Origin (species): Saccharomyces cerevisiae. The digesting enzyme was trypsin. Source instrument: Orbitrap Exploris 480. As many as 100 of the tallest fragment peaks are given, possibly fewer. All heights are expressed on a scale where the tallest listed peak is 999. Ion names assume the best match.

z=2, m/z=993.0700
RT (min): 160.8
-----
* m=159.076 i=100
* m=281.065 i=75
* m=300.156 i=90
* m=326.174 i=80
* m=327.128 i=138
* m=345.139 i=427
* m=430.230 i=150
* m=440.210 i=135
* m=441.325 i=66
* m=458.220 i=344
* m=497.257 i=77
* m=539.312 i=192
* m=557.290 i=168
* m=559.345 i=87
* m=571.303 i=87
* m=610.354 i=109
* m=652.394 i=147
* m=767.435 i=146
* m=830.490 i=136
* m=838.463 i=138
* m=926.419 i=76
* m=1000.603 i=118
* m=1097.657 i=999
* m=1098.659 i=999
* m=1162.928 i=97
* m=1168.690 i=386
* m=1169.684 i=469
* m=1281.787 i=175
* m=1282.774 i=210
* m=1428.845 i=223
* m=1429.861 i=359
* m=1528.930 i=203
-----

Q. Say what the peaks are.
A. 559.345 is y5; 830.490 is y8 +SAI; 1000.603 is y10 +GL; 1097.657 is y11 +P; 1168.690 is y12 +A; 1281.787 is y13 +L; 1428.845 is y14 +F; 159.076 is b2 +SA; 345.139 is b4 +AD; 458.220 is b5 +I; 557.290 is b6 +V; 327.128 is b4-H2O; 440.210 is b5-H2O; 430.230 is a5; 300.156 is ADI internal; 1098.659 is y11 iso1; 1169.684 is y12 iso1

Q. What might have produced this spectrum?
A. SAADIVFLAPGLSAIIDALK
How sure: confident, 99%

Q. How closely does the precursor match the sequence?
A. Computed m/z 993.0695, giving +0.5 ppm error.

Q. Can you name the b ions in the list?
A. b2, b4, b5 and b6.

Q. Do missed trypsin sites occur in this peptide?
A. It has none.